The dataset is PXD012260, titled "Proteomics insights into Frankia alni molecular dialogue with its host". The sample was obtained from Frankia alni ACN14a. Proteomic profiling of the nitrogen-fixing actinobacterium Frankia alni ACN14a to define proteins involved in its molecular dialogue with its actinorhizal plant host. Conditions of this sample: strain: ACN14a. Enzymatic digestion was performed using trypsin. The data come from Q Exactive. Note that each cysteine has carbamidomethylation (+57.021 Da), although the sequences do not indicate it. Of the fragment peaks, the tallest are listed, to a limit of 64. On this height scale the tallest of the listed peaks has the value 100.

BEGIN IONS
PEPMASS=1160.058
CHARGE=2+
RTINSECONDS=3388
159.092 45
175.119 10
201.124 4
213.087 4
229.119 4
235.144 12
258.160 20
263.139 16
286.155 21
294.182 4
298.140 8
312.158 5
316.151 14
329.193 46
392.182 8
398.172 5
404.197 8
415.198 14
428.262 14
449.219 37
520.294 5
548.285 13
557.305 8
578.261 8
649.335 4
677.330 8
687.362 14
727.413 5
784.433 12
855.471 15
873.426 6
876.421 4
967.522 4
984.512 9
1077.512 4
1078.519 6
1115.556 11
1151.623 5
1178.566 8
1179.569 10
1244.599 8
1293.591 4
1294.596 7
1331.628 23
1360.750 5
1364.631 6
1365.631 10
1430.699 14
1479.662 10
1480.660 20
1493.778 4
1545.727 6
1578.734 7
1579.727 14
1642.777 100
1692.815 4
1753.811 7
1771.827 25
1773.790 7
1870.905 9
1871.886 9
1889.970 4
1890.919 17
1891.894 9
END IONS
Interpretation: YVWVEPDVSEMEAGGIEVPGR
Confidence: 0.90
Modified residues: none
Chemical formula: C103H155N25O34S
Theoretical neutral mass: 2318.0889 Da
Share of listed intensity explained: 70%
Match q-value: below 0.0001
Protein: Methyltransferase (Methylase) putative signal peptide (FRAAL5975, Q0RD73)
Taxon: Frankia alni
Measured neutral mass: 2318.101 Da
Order not shown by the fragments: G15-I16, P19-G20
Fragment annotation:
* 1642.777 = y16
* 329.193 = y3
* 159.092 = imm. W
* 449.219 = b3
* 1771.827 = y17
* 1331.628 = y13
* 286.155 = internal VW
* 258.160 = internal VW-CO
* 263.139 = b2
* 855.471 = y9
* 428.262 = y4
* 1430.699 = y14
* 415.198 = internal WVE
* 316.151 = internal VSE
* 548.285 = b4
* 235.144 = a2
* 784.433 = y8
* 1115.556 = y11
* 175.119 = y1
* 984.512 = y10
* 298.140 = internal VSE-H2O
* 1244.599 = y12
* 557.305 = y5
* 677.330 = b5
* 1753.811 = y17-H2O
* 1545.727 = y15
* 1078.519 = y20 2+
* 727.413 = y7
* 520.294 = a4
* 312.158 = internal PDV
* 649.335 = a5
* 201.124 = internal VE-CO
* 213.087 = internal PD
* 229.119 = internal VE